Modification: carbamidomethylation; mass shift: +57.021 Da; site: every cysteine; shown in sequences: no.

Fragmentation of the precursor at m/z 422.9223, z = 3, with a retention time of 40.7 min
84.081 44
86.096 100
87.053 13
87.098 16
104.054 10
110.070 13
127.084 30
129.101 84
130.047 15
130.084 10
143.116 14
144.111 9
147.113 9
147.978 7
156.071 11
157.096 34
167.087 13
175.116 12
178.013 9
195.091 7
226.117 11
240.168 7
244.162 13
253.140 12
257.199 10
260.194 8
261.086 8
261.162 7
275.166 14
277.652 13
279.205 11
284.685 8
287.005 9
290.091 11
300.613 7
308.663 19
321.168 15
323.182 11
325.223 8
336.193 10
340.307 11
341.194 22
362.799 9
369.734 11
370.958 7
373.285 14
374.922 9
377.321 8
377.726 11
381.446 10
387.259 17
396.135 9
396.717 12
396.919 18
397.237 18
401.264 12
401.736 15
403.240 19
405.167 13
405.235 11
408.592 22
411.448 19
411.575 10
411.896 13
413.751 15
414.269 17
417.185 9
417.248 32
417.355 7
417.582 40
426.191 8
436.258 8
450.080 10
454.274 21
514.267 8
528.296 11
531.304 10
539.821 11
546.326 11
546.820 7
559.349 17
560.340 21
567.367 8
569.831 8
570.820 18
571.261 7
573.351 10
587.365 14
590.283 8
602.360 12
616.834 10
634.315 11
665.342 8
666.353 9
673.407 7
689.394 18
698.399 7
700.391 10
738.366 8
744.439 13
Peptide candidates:
#1 KGLTEK(+43.01)ILGHK: 70%
Observed mass: 1265.745 Da
Matched peaks: 84.081: K-NH3 immonium; 86.096: L/I immonium; 110.070: H immonium; 129.101: y1-H2O; 130.084: y1-NH3; 147.113: y1; 323.182: y3-H2O; 341.194: y3; 369.734: y6^2; 417.248: precursor-NH3^3; 417.582: precursor-NH3^3 iso1; 454.274: y4; 567.367: y5; 569.831: y10^2; 700.391: b6

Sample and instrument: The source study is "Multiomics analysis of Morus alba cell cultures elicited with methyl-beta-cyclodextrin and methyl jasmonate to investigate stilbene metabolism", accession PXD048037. The sample material stems from Morus alba. Recorded for this sample: material: suspension culture cells; extract: total protein, phenol extraction, tryptic digest. Digestion was done with trypsin. The fragmentation method was CID, and the measurements were made on 6550 iFunnel Q-TOF LC/MS.